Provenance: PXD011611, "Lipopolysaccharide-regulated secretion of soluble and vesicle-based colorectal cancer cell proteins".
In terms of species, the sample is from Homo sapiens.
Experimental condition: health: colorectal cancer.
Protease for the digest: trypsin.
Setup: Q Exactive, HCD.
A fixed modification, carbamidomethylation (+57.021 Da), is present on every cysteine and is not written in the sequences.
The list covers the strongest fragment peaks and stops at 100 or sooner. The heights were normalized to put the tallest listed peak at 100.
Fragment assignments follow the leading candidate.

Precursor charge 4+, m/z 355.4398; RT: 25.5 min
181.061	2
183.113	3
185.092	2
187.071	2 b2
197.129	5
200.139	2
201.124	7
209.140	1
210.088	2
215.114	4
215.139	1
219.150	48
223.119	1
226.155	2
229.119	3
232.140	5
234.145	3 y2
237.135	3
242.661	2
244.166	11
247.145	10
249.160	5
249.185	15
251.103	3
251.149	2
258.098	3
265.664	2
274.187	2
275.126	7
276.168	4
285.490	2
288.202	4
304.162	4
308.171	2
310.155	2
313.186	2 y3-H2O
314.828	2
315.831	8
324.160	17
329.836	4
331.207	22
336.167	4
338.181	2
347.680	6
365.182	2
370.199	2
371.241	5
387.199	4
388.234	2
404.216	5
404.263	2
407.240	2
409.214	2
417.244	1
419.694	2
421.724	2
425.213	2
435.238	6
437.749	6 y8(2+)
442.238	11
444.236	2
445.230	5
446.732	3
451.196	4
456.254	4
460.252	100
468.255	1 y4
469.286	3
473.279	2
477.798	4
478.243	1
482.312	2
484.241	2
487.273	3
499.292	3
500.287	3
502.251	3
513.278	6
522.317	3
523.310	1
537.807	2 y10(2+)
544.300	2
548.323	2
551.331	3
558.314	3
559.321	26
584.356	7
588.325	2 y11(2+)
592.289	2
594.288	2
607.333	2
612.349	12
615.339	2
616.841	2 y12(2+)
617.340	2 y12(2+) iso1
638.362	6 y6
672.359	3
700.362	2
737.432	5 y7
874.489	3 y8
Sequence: AN(deam)GTTVHVGIHPSK - strong, 90%
Mods: deamidation on N2
Formula: C61H99N19O20
Cleavages seen: 8 of 13